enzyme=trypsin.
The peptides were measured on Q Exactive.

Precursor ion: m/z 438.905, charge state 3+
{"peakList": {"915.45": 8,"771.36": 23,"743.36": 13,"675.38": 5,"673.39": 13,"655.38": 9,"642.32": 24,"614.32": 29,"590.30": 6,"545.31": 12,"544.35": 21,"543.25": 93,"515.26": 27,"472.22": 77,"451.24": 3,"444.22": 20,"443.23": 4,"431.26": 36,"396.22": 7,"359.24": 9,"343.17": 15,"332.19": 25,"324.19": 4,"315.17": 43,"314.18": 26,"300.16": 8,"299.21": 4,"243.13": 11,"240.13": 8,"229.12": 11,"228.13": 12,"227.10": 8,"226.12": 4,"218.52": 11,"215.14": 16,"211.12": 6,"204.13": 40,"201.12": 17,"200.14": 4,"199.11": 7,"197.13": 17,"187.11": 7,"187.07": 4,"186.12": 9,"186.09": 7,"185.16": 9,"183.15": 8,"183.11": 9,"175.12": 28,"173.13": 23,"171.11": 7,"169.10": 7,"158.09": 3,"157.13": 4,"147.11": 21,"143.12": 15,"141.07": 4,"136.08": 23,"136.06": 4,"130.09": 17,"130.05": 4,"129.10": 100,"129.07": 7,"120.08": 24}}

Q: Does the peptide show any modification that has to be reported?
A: No.

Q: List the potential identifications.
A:
1. ARDEAVEIVQGK | high, 99%

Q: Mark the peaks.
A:
129.10 → y1-H2O
543.25 → b5
472.22 → b4
315.17 → y3-NH3
204.13 → y2
431.26 → y4
614.32 → a6
515.26 → a5
314.18 → y3-H2O
332.19 → y3
642.32 → b6
771.36 → b7
544.35 → y5
147.11 → y1
444.22 → a4
201.12 → internal-VE-CO
130.09 → y1-NH3
215.14 → internal-EI-CO
143.12 → internal-AV-CO
343.17 → b3
673.39 → y6
743.36 → a7
228.13 → internal-VQ
229.12 → internal-VE
243.13 → internal-EI
655.38 → y6-H2O
186.12 → y2-H2O
300.16 → internal-EAV
171.11 → internal-AV
187.11 → y2-NH3
186.09 → internal-QG
211.12 → b2-NH3
200.14 → internal-VQ-CO
158.09 → internal-QG-CO

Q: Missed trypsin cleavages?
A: 1 missed, following R2.

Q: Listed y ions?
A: y1, y2, y3, y4, y5 and y6.